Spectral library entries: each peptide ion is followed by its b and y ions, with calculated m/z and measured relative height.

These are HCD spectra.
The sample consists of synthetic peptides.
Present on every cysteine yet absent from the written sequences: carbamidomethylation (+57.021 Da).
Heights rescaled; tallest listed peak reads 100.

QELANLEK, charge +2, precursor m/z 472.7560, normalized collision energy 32
147.113 39 = y1+
258.108 10 = b2+
276.155 35 = y2+
344.205 7 = y6++
389.239 24 = y3+
503.282 50 = y4+
574.320 100 = y5+
687.404 65 = y6+

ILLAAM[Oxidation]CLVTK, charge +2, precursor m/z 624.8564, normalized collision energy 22
147.113 5 = y1+
227.175 61 = b2+
248.160 15 = y2+
340.259 25 = b3+
347.229 7 = y3+
411.297 12 = b4+
419.712 3 = y7++
455.230 3 = y8++
460.313 3 = y4+
482.334 5 = b5+
511.772 100 = y9++
568.314 18 = y10++
620.344 6 = y5+
629.369 3 = b6+
767.379 15 = y6+
789.400 2 = b7+
838.416 39 = y7+
902.484 5 = b8+
909.453 59 = y8+
1001.552 9 = b9+
1022.537 74 = y9+
1102.600 3 = b10+
1135.621 4 = y10+

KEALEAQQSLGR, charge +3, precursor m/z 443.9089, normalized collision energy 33
175.119 13 = y1+
216.632 1 = y4++
232.140 38 = y2+
258.145 11 = b2+
286.158 4 = b5++
321.676 4 = b6++
329.182 13 = b3+
345.224 31 = y3+
385.706 1 = b7++
432.257 100 = y4+
442.266 30 = b4+
560.315 79 = y5+
571.309 57 = b5+
642.346 29 = b6+
688.374 7 = y6+
759.411 3 = y7+
770.404 9 = b7+

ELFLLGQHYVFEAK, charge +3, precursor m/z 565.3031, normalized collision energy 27
147.113 7 = y1+
218.150 17 = y2+
243.134 15 = b2+
347.193 2 = y3+
390.202 4 = b3+
447.229 14 = y7++
494.261 6 = y4+
511.259 2 = y8++
539.769 76 = y9++
593.329 5 = y5+
596.311 100 = y10++
652.854 47 = y11++
726.388 47 = y12++
756.393 8 = y6+
782.930 2 = y13++
893.452 8 = y7+
1078.532 4 = y9+
1191.616 3 = y10+

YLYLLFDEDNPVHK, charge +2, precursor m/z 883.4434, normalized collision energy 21
147.113 10 = y1+
277.155 35 = b2+
284.172 19 = y2+
440.218 53 = b3+
480.293 22 = y4+
550.754 2 = y9++
553.302 47 = b4+
594.336 17 = y5+
607.296 7 = y10++
663.838 17 = y11++
666.386 37 = b5+
709.363 11 = y6+
745.370 67 = y12++
801.912 7 = y13++
810.391 5 = b13++
813.455 17 = b6+
838.405 21 = y7+
928.482 9 = b7+
953.432 49 = y8+
1057.524 5 = b8+
1100.501 100 = y9+
1172.551 8 = b9+
1213.585 59 = y10+
1286.594 11 = b10+
1326.669 18 = y11+
1482.715 7 = b12+
1489.732 14 = y12+
1619.774 11 = b13+

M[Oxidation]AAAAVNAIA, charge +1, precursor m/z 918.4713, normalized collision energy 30
219.080 50 = b2+
290.117 47 = b3+
361.154 81 = b4+
432.191 100 = b5+
531.260 36 = b6+
645.302 22 = b7+
716.340 70 = b8+
829.424 7 = b9+